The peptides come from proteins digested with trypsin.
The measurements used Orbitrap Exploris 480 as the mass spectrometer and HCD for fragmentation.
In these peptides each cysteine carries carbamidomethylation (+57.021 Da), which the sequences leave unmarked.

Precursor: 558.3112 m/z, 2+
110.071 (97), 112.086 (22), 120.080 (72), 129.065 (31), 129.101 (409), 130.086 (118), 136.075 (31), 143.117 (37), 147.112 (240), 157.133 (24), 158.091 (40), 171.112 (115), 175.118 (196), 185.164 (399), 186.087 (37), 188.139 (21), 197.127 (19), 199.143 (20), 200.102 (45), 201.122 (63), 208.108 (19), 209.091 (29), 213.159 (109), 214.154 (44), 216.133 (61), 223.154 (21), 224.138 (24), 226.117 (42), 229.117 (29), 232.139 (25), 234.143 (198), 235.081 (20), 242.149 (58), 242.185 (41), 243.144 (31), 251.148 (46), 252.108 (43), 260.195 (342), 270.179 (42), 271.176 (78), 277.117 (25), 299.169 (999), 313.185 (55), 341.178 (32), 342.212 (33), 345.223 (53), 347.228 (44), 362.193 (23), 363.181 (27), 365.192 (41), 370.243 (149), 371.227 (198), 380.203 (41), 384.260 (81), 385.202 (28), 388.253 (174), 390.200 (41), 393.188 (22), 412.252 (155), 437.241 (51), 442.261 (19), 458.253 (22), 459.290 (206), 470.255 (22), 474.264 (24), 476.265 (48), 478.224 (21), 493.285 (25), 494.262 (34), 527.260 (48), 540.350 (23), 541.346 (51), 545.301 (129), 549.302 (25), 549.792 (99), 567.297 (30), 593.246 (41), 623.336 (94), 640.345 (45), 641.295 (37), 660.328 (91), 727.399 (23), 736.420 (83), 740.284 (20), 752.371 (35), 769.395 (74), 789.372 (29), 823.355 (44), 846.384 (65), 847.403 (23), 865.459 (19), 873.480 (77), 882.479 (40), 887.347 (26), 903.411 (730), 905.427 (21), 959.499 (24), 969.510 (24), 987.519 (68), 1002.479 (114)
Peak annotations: 147.112: y1 +K; 234.143: y2 +S; 347.228: y3 +I; 476.265: y4 +E; 623.336: y5 +F; 736.420: y6 +L; 873.480: y7 +H; 437.241: y7^2; 987.519: y8 +N; 494.262: y8^2; 243.144: b2 +KN; 380.203: b3 +H; 493.285: b4 +L; 769.395: b6 +FE; 385.202: b6^2; 882.479: b7 +I; 969.510: b8 +S; 129.101: y1-H2O; 130.086: y1-NH3; 216.133: y2-H2O; 458.253: y4-H2O; 226.117: b2-NH3; 362.193: b3-H2O; 752.371: b6-NH3; 865.459: b7-NH3; 549.302: precursor-H2O^2; 549.792: precursor-NH3^2; 365.192: int. NHL; 390.200: int. LFE; 527.260: int. HLFE; 110.071: H immonium; 120.080: F immonium
Proposed peptides:
* KNHLFEISK (0.99)
Modified residues: none | Molecular formula: C51H82N14O14 | Theoretical neutral mass: 1114.6135 Da | Precursor mass error: -5.1 ppm | Intensity explained: 28% | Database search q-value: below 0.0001 | Order not fixed by the main ion series: none